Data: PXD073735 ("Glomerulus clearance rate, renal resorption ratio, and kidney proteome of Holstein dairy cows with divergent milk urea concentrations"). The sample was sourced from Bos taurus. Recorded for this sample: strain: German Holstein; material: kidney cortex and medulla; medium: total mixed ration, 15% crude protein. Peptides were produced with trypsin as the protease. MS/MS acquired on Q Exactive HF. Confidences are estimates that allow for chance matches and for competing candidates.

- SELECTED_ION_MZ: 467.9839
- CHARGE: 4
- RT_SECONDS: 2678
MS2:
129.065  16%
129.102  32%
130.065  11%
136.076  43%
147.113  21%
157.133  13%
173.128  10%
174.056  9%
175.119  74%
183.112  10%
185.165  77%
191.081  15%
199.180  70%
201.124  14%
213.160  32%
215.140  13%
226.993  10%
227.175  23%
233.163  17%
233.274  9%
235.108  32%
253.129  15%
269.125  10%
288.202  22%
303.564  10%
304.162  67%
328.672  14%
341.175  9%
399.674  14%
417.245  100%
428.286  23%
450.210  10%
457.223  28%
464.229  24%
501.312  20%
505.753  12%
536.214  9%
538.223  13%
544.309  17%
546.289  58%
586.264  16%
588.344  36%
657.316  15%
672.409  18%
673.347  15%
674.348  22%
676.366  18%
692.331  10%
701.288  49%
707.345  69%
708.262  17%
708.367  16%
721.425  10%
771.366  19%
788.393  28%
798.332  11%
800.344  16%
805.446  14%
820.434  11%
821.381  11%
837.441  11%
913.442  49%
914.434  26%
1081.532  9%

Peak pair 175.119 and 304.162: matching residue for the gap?
The separation is 129.043, consistent with glutamate (E) at residue mass 129.043.

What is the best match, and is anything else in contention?
IVYGHLDDPANQEIER
Confidence: secure

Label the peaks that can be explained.
| m/z | ion |
|---|---|
| 417.245 | y3 |
| 185.165 | a2 |
| 175.119 | y1 |
| 304.162 | y2 |
| 546.289 | y4 |
| 913.442 | b8 |
| 136.076 | Imm-Y |
| 213.160 | b2 |
| 457.223 | b8++ |
| 788.393 | y6 |
| 674.348 | y5 |
| 771.366 | y6-NH3 |
| 657.316 | y5-NH3 |
| 328.672 | y5-H2O++ |
| 505.753 | b9++ |
| 1081.532 | b10 |

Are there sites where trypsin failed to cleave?
None were missed.

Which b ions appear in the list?
b2, b8, b9 and b10.